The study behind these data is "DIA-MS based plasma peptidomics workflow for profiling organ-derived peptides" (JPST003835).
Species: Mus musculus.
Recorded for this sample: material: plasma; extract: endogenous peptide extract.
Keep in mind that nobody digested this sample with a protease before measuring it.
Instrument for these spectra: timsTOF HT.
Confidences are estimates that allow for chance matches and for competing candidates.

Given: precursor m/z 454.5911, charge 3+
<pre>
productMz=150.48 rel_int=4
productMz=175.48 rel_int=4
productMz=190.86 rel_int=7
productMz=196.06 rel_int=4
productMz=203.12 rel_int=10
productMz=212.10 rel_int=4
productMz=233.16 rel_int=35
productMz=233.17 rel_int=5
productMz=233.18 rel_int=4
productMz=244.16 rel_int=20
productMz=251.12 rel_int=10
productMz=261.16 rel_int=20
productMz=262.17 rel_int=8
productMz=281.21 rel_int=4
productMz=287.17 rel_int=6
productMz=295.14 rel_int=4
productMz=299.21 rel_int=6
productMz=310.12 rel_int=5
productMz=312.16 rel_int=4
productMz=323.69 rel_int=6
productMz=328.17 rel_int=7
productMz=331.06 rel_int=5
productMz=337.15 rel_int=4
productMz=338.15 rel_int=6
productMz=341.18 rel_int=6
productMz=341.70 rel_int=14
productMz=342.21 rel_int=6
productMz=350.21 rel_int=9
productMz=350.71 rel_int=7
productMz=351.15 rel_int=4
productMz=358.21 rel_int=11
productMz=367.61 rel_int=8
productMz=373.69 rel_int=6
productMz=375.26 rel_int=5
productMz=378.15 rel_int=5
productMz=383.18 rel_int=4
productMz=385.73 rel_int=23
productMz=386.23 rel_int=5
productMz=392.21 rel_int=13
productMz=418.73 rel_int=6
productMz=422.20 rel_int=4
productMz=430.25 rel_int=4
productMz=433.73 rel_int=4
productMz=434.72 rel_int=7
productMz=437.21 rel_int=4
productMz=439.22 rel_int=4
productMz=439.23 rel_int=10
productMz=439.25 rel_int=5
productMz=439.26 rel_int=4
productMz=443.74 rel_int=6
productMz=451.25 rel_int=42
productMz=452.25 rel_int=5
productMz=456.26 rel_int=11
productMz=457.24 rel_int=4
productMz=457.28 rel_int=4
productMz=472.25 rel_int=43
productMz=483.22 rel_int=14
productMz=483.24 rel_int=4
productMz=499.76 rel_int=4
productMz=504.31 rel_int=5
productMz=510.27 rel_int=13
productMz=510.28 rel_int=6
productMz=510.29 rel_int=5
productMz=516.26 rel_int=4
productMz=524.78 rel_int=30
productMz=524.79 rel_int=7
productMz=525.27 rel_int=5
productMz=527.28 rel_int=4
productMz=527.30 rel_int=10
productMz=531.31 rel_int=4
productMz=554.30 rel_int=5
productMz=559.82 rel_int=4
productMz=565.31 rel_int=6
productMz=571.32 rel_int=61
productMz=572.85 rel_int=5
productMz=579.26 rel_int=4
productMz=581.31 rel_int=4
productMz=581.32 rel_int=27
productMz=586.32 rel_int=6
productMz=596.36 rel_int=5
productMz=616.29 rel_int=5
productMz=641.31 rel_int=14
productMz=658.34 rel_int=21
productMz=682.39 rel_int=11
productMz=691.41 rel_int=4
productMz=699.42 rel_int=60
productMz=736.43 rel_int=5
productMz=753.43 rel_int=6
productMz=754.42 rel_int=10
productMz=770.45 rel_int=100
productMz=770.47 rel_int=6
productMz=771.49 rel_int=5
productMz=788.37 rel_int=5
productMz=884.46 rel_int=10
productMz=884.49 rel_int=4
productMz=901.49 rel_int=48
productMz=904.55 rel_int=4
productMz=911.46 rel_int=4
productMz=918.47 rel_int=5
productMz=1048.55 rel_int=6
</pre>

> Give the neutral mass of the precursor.
1360.751 Da [(m/z − 1.00728) × 3].

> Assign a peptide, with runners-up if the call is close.
SILFMAKVNNPK
Conf.: 0.99

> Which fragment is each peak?
m/z 244.16: y2
m/z 261.16: int(LF)
m/z 299.21: int(AKV)
m/z 341.18: y3-NH3
m/z 341.70: y6-NH3++
m/z 350.21: y6++
m/z 358.21: y3
m/z 385.73: y7++
m/z 430.25: int(MAKV)
m/z 451.25: y8++
m/z 472.25: y4
m/z 516.26: y9-NH3++
m/z 524.78: y9++
m/z 554.30: y5-NH3
m/z 571.32: y5
m/z 581.32: y10++
m/z 682.39: y6-NH3
m/z 699.42: y6
m/z 753.43: y7-NH3
m/z 770.45: y7
m/z 884.46: y8-NH3
m/z 901.49: y8
m/z 1048.55: y9